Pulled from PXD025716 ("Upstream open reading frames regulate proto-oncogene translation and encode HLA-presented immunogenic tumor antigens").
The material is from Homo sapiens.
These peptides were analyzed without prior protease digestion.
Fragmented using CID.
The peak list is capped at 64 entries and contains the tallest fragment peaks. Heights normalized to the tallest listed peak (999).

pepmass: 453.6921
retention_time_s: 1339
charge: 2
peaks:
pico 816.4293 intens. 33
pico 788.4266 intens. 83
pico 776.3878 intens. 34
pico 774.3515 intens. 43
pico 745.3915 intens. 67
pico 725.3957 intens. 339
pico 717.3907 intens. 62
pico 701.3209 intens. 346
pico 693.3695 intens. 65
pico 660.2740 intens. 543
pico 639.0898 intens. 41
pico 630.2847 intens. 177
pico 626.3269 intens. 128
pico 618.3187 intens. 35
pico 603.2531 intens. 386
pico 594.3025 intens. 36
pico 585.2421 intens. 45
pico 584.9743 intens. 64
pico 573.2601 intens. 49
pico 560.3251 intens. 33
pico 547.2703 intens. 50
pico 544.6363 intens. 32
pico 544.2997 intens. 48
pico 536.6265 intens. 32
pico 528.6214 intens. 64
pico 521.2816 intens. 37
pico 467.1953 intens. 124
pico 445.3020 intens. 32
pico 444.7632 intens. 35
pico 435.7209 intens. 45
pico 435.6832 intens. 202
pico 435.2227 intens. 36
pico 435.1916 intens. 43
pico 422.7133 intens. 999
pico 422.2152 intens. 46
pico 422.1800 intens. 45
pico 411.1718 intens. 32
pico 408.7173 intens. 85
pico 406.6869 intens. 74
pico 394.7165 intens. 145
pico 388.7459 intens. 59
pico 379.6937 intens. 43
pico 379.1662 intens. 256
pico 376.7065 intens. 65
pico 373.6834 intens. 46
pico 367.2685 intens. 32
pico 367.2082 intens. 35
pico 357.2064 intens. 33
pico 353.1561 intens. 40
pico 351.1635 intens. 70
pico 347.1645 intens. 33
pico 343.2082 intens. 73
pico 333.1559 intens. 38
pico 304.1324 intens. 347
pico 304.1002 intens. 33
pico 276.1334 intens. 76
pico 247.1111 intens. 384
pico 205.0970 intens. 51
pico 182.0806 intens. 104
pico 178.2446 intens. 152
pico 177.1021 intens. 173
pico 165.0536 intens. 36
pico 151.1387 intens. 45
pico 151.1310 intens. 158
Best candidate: HQSSYGPM (0.99)
Formula: C38H55N11O13S
Calculated mass: 905.3702 Da
Bond coverage: 5 of 7
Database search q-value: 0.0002
Protein match: Heterogeneous nuclear ribonucleoprotein A0 (HNRNPA0, Q13151)
Residues: 261-268
Species: Homo sapiens
Neutral mass: 905.370 Da
Residues whose order the peaks leave open: H1-S3
Fragment annotation:
mz,ion
660.27,b6
603.25,b5
247.11,y2
304.13,y3
379.17,b7^2+
467.20,y4
422.18,b4-H2O
585.24,b5-H2O
353.16,b3
Likely interfering peptide: GFAGDDAPR/2 at m/z 453.21, with b2 205.10, b3 276.13, b4 333.16, y3 343.21, y5 573.26, y6 630.28, y7 701.32